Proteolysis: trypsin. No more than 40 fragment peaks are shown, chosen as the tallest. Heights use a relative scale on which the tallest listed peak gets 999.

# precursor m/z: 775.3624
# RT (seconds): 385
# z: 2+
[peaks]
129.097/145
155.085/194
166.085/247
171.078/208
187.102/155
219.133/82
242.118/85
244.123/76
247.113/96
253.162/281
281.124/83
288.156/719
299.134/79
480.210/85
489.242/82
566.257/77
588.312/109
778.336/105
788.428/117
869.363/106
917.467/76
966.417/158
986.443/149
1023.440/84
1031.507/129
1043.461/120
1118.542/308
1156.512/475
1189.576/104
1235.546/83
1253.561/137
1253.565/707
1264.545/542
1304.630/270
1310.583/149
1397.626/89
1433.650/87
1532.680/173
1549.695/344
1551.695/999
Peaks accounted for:
y4: 489.242
y5: 588.312
y7: 788.428
y8: 917.467
y9: 1031.507
y10: 1118.542
y11: 1189.576
b2: 247.113
y13-NH3: 1433.650
Possible identities:
* VM[Oxidation]NASNETVVENAR | high, 90%
PTMs: oxidation on M2 | Elemental formula: C61H104N20O25S | Mass error: -6.4 ppm | Share of listed intensity explained: 13% | Measured neutral mass: 1548.710 Da